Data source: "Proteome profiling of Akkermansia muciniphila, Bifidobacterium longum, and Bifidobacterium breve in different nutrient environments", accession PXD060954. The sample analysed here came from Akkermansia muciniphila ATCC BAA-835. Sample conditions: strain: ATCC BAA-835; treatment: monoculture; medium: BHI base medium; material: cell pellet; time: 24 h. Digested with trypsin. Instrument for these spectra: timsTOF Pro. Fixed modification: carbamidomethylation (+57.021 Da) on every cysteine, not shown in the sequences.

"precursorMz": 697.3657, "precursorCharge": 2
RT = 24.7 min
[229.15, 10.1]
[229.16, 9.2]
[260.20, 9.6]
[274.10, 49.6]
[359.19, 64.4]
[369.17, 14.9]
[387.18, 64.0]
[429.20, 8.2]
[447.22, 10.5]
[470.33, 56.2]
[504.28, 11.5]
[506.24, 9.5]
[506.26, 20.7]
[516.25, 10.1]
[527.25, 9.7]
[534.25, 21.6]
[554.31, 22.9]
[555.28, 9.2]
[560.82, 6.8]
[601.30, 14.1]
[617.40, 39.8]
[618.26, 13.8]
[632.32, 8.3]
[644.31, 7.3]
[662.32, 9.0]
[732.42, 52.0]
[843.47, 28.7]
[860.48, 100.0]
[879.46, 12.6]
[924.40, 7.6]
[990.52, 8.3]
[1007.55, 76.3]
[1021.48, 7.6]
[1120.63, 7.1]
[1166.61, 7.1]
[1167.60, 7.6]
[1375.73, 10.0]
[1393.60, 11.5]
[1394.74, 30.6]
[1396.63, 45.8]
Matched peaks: 260.20 y2+, 274.10 b3+, 359.19 a4+, 387.18 b4+, 447.22 int. ADLF, 470.33 y4+, 504.28 y8++, 506.26 a5+, 516.25 b5-H2O+, 534.25 b5+, 560.82 y9++, 617.40 y5+, 644.31 b6-H2O+, 662.32 b6+, 732.42 y6+, 843.47 y7-NH3+, 860.48 y7+, 924.40 b8+, 990.52 y8-NH3+, 1007.55 y8+, 1120.63 y9+
Interpretation: SADLFQDFPIIK
Assignment confidence: good, 90%
Close rivals: none
Chemical formula: C66H100N14O19
Monoisotopic mass: 1392.7289 Da
Error: -8.7 ppm
Matched intensity: 72%
Backbone bonds with an ion: 7 of 11
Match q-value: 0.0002
Protein: Uncharacterized protein (Amuc_2153, B2UPT3)
Cleavage: one end was not made by the enzyme
Residues whose order the peaks leave open: S1-D3, P9-I10, I11-K12